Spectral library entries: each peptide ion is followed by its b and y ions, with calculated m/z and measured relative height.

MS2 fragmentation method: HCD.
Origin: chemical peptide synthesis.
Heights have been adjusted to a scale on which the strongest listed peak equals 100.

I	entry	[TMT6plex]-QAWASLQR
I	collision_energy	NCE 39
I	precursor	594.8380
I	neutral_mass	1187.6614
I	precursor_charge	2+
1. 175.119;100.0 (y1)
2. 303.178;10.0 (y2)
3. 358.229;69.0 (b1)
4. 416.262;6.0 (y3)
5. 429.266;53.0 (b2)
6. 503.294;10.0 (y4)
7. 574.331;18.0 (y5)
8. 615.345;35.0 (b3)
9. 686.382;37.0 (b4)
10. 760.410;18.0 (y6)
11. 773.414;47.0 (b5)
12. 831.447;32.0 (y7)
13. 886.498;12.0 (b6)
14. 1014.557;10.0 (b7)
//

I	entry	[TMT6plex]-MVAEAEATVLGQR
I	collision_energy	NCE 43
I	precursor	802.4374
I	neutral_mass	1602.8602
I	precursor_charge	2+
1. 175.119;79.0 (y1)
2. 303.178;5.0 (y2)
3. 360.199;15.0 (y3)
4. 361.211;100.0 (b1)
5. 460.279;39.0 (b2)
6. 473.283;11.0 (y4)
7. 531.316;25.0 (b3)
8. 572.352;5.0 (y5)
9. 660.359;38.0 (b4)
10. 731.396;23.0 (b5)
11. 744.436;16.0 (y7)
12. 860.439;22.0 (b6)
13. 873.479;3.0 (y8)
14. 931.476;12.0 (b7)
15. 944.516;10.0 (y9)
16. 1032.523;7.0 (b8)
17. 1073.559;5.0 (y10)
18. 1144.596;9.0 (y11)
19. 1243.664;6.0 (y12)
20. 1244.676;6.0 (b10)
21. 1429.756;2.0 (b12)
//

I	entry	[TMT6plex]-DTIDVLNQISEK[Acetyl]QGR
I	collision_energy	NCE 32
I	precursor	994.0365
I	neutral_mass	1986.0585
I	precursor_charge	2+
1. 175.119;14.0 (y1)
2. 232.140;10.0 (y2)
3. 345.197;57.0 (b1)
4. 360.199;9.0 (y3)
5. 446.245;38.0 (b2)
6. 530.305;25.0 (y4)
7. 559.329;23.0 (b3)
8. 659.347;6.0 (y5)
9. 674.356;100.0 (b4)
10. 746.379;19.0 (y6)
11. 773.424;34.0 (b5)
12. 859.463;10.0 (y7)
13. 886.508;21.0 (b6)
14. 987.522;6.0 (y8)
15. 1000.551;10.0 (b7)
16. 1101.565;15.0 (y9)
17. 1128.610;9.0 (b8)
18. 1214.649;13.0 (y10)
19. 1241.694;5.0 (b9)
20. 1313.717;17.0 (y11)
21. 1328.726;2.0 (b10)
22. 1428.744;5.0 (y12)
23. 1457.769;3.0 (b11)
24. 1541.828;2.0 (y13)
//

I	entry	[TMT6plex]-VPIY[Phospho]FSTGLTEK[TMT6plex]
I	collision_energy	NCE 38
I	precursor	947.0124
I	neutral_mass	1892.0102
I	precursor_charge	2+
1. 329.239;100.0 (b1)
2. 376.276;28.0 (y1)
3. 426.291;4.0 (b2)
4. 505.318;11.0 (y2)
5. 539.375;6.0 (b3)
6. 606.366;17.0 (y3)
7. 719.450;5.0 (y4)
8. 776.472;13.0 (y5)
9. 782.405;3.0 (b4)
10. 782.897;3.0 (y11(2+))
11. 877.519;8.0 (y6)
12. 964.551;10.0 (y7)
13. 1111.620;7.0 (y8)
14. 1354.649;4.0 (y9)
15. 1564.786;14.0 (y11)
//

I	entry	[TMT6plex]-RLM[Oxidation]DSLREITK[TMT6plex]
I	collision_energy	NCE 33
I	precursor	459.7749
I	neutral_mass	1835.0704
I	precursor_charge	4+
1. 193.639;7.1 (b1(2+))
2. 239.165;7.1 (y2(2+))
3. 373.216;14.3 (b7(3+))
4. 376.276;85.7 (y1)
5. 381.212;21.4 (b4(2+))
6. 416.231;14.3 (b8(3+))
7. 424.729;7.1 (b5(2+))
8. 438.279;7.1 (y5(2+))
9. 477.323;100.0 (y2)
10. 481.271;7.1 (b6(2+))
11. 494.821;21.4 (y6(2+))
12. 538.337;85.7 (y7(2+))
13. 590.407;21.4 (y3)
14. 595.851;57.1 (y8(2+))
15. 719.450;14.3 (y4)
//

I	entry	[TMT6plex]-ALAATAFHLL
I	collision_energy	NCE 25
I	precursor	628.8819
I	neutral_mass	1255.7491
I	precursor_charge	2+
1. 245.186;2.0 (y2)
2. 382.245;10.0 (y3)
3. 506.793;100.0 (b8(2+))
4. 529.313;4.0 (y4)
5. 556.366;1.0 (b4)
6. 563.335;75.0 (b9(2+))
7. 657.413;2.0 (b5)
8. 728.450;9.0 (b6)
9. 875.519;23.0 (b7)
10. 1012.578;2.0 (b8)
//

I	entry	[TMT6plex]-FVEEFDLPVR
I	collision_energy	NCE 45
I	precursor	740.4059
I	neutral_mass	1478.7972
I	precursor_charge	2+
1. 175.119;71.0 (y1)
2. 274.187;4.0 (y2)
3. 371.240;30.0 (y3)
4. 377.239;51.0 (b1)
5. 476.307;25.0 (b2)
6. 484.324;100.0 (y4)
7. 599.351;3.0 (y5)
8. 605.350;26.0 (b3)
9. 734.392;23.0 (b4)
10. 746.420;5.0 (y6)
11. 875.462;4.0 (y7)
12. 881.461;4.0 (b5)
13. 996.488;28.0 (b6)
14. 1004.505;2.0 (y8)
15. 1103.573;2.0 (y9)
16. 1109.572;1.0 (b7)
//

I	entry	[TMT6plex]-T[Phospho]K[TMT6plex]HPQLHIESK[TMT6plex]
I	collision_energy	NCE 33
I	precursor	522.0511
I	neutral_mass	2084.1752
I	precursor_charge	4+
1. 353.221;5.0 (y4(2+))
2. 376.276;38.0 (y1)
3. 377.542;15.0 (b5(3+))
4. 384.725;6.0 (b2(2+))
5. 411.184;5.0 (b1)
6. 415.237;11.0 (b6(3+))
7. 421.750;21.0 (y5(2+))
8. 453.254;33.0 (b3(2+))
9. 460.923;57.0 (b7(3+))
10. 463.308;61.0 (y2)
11. 478.292;4.0 (y6(2+))
12. 498.618;16.0 (b8(3+))
13. 541.632;24.0 (b9(3+))
14. 559.007;8.0 (y10(3+))
15. 565.810;14.0 (b5(2+))
16. 590.848;25.0 (y8(2+))
17. 592.350;100.0 (y3)
18. 622.352;32.0 (b6(2+))
19. 690.881;23.0 (b7(2+))
20. 705.434;42.0 (y4)
21. 842.493;5.0 (y5)
//

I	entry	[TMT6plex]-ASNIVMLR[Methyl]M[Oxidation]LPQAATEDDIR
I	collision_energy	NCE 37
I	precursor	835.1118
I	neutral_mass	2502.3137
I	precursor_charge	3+
1. 175.119;22.0 (y1)
2. 288.203;100.0 (y2)
3. 301.207;9.0 (b1)
4. 388.239;3.0 (b2)
5. 403.230;11.0 (y3)
6. 502.282;7.0 (b3)
7. 518.257;3.0 (y4)
8. 558.270;3.0 (y10(2+))
9. 564.842;5.0 (b8(2+))
10. 615.366;12.0 (b4)
11. 647.299;1.0 (y5)
12. 694.901;2.0 (b10(2+))
13. 714.435;12.0 (b5)
14. 748.347;1.0 (y6)
15. 807.457;7.0 (b12(2+))
16. 819.384;2.0 (y7)
17. 842.976;48.0 (b13(2+))
18. 845.475;9.0 (b6)
19. 878.494;2.0 (b14(2+))
20. 890.421;3.0 (y8)
21. 958.559;5.0 (b7)
22. 1102.064;7.0 (y19(2+))
23. 1108.566;2.0 (b18(2+))
24. 1115.533;10.0 (y10)
25. 1228.617;2.0 (y11)
//

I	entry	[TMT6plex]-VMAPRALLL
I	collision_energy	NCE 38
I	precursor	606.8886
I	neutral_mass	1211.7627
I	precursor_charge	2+
1. 132.102;7.0 (y1)
2. 245.186;31.0 (y2)
3. 329.239;76.0 (b1)
4. 392.739;68.0 (b5(2+))
5. 428.257;19.0 (b6(2+))
6. 460.279;43.0 (b2)
7. 484.799;46.0 (b7(2+))
8. 531.316;100.0 (b3)
9. 541.341;50.0 (b8(2+))
10. 628.369;4.0 (b4)
11. 682.461;27.0 (y6)
12. 753.498;23.0 (y7)
13. 784.470;2.0 (b5)
14. 884.539;73.0 (y8)
15. 968.591;2.0 (b7)
16. 1081.675;2.0 (b8)
//

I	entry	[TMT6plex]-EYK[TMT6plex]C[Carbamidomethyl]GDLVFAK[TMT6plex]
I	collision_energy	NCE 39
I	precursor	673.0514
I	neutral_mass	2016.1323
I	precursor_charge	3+
1. 359.213;15.0 (b1)
2. 376.276;24.0 (y1)
3. 440.271;4.0 (b3(2+))
4. 447.313;23.0 (y2)
5. 520.286;2.0 (b4(2+))
6. 522.276;6.0 (b2)
7. 548.797;3.0 (b5(2+))
8. 594.381;31.0 (y3)
9. 606.310;100.0 (b6(2+))
10. 662.852;19.0 (b7(2+))
11. 693.450;10.0 (y4)
12. 712.386;14.0 (b8(2+))
13. 748.439;1.0 (y9(2+))
14. 785.921;5.0 (b9(2+))
15. 806.534;13.0 (y5)
16. 821.439;2.0 (b10(2+))
17. 829.971;4.0 (y10(2+))
18. 978.582;5.0 (y7)
19. 1138.613;2.0 (y8)
20. 1211.613;5.0 (b6)
21. 1324.697;1.0 (b7)
22. 1423.766;1.0 (b8)
//

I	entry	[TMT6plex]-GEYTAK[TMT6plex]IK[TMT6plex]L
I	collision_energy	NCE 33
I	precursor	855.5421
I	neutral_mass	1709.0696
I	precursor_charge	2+
1. 287.192;14.0 (b1)
2. 416.234;33.0 (b2)
3. 489.360;37.0 (y2)
4. 515.873;8.0 (y5(2+))
5. 554.824;10.0 (b6(2+))
6. 566.397;9.0 (y6(2+))
7. 579.298;22.0 (b3)
8. 602.444;22.0 (y3)
9. 611.366;12.0 (b7(2+))
10. 647.929;12.0 (y7(2+))
11. 680.345;27.0 (b4)
12. 751.382;10.0 (b5)
13. 789.995;100.0 (b8(2+))
14. 959.702;15.0 (y4)
15. 1030.739;20.0 (y5)
16. 1108.640;28.0 (b6)
17. 1131.786;20.0 (y6)
18. 1221.724;20.0 (b7)
19. 1294.850;17.0 (y7)
//

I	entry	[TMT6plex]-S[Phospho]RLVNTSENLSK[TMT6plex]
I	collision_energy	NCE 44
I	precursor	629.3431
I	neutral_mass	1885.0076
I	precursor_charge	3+
1. 277.138;11.0 (b2(2+))
2. 333.681;2.0 (b3(2+))
3. 376.276;59.0 (y1)
4. 383.215;2.0 (b4(2+))
5. 397.169;3.0 (b1)
6. 440.236;2.0 (b5(2+))
7. 463.308;100.0 (y2)
8. 576.392;26.0 (y3)
9. 690.435;15.0 (y4)
10. 819.477;7.0 (y5)
11. 906.509;4.0 (y6)
12. 1007.557;2.0 (y7)
13. 1121.600;1.0 (y8)
//

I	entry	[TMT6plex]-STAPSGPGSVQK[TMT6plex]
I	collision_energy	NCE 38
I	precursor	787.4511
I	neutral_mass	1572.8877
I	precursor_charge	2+
1. 317.202;30.0 (b1)
2. 376.276;43.0 (y1)
3. 418.250;59.0 (b2)
4. 422.758;5.0 (y6(2+))
5. 451.269;5.0 (y7(2+))
6. 489.287;100.0 (b3)
7. 504.334;41.0 (y2)
8. 543.311;12.0 (y9(2+))
9. 578.830;3.0 (y10(2+))
10. 586.340;4.0 (b4)
11. 603.403;15.0 (y3)
12. 673.372;16.0 (b5)
13. 690.435;10.0 (y4)
14. 730.393;21.0 (b6)
15. 747.456;8.0 (y5)
16. 844.509;33.0 (y6)
17. 884.468;5.0 (b8)
18. 901.530;26.0 (y7)
19. 971.500;12.0 (b9)
20. 988.562;14.0 (y8)
21. 1070.568;12.0 (b10)
22. 1085.615;81.0 (y9)
23. 1156.652;12.0 (y10)
24. 1198.627;9.0 (b11)
25. 1257.700;9.0 (y11)
//